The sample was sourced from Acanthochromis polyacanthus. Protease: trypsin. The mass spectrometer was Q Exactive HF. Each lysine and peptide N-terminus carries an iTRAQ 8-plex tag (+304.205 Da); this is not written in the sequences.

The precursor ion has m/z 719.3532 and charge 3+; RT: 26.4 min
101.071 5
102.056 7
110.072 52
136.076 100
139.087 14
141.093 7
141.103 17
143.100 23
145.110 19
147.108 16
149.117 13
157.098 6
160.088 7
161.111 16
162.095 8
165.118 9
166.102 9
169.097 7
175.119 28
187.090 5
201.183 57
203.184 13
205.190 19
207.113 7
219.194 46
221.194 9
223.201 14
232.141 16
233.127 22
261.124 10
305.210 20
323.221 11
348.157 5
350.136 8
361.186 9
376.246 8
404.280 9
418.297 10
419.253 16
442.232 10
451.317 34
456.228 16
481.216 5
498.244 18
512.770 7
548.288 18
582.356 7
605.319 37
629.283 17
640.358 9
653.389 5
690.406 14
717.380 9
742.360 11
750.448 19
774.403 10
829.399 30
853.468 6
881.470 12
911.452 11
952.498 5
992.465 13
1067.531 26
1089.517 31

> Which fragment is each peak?
y1 +R 175.12, y2 +G 232.14, y3 +E 361.19, y4 +H 498.24, y5 +M 629.28, y6 +L 742.36, y7 +S 829.40, y8 +Y 992.47, y9 +P 1089.52, b1 +N 419.25, b3 +EG 605.32, b5 +LY 881.47, b6 +A 952.50, b7 +D 1067.53, y4-17 481.22, a5 853.47, PY-28 internal 233.13, PY internal 261.12, PYS internal 348.16, YAD internal 350.14, immonium E 102.06, immonium H 110.07, immonium Y 136.08, cleaved tag 305.21

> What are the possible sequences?
1) NEGLYADPYSLMHEGR 0.99

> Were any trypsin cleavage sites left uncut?
None were missed.

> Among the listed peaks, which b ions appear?
b1, b3, b5, b6 and b7.

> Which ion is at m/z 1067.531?
You are looking at b7 at m/z 1067.531, which corresponds to the first 7 residues (NEGLYAD), charge 1+.

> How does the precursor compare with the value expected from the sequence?
Calc. m/z 719.3510, error +3.1 ppm.